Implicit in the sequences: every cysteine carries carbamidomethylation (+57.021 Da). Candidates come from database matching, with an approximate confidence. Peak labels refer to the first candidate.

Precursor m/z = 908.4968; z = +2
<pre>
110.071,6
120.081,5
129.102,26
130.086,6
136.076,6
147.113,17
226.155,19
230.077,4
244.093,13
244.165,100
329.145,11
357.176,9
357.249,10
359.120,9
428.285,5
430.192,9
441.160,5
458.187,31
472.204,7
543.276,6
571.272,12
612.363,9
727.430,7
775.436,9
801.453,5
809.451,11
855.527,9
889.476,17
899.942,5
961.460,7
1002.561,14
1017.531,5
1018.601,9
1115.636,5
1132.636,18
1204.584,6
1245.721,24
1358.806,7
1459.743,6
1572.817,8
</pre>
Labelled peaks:
ion	m/z
y1	147.11
y2	244.17
y3	357.25
y4	428.29
y7	727.43
y8	855.53
y9	1018.60
y10	1132.64
y11	1245.72
y12	1358.81
y14²⁺	801.45
b3	329.15
b4	458.19
b5	571.27
b8	961.46
b10	1204.58
b13	1459.74
b14	1572.82
y1-H2O	129.10
y1-NH3	130.09
y2-H2O	226.16
b4-NH3	441.16
a4	430.19
a5	543.28
DN internal	230.08
NE internal	244.09
NEI internal	357.18
DNE internal	359.12
DNEI internal	472.20
immonium Y	136.08
Match: VDNEILNYKDLAALPK
Chance of being right: 99%
Modifications: none
Elemental formula: C82H134N20O26
Cleavages seen: 13 of 15

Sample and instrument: The sample was obtained from Homo sapiens. Experimental condition: material: right atrium biopsy; clinical group: mitral valve regurgitation; fraction: 9. Protease: trypsin. Instrument: Q Exactive, HCD.